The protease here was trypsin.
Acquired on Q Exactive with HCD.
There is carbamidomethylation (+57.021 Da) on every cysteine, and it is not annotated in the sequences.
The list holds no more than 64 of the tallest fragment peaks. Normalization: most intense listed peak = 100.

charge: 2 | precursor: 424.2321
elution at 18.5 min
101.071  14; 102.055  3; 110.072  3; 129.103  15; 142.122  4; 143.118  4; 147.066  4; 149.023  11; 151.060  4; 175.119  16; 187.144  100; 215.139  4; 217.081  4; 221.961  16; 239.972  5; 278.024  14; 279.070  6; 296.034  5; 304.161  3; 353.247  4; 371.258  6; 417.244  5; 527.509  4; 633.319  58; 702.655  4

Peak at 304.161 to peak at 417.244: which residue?
Gap: 113.083 | Match: leucine or isoleucine (L/I) | Residue mass: 113.084

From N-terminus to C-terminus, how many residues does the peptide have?
Peptide length = 7 residues.

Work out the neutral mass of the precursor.
846.450 Da [(m/z − 1.00728) × 2].

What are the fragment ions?
y1 at 175.12, y2 at 304.16, y3 at 417.24, y5 at 633.32, b2 at 215.14, a2 at 187.14, internal-SE at 217.08, immonium E at 102.06

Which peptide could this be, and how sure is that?
1) TISELER, high, 85%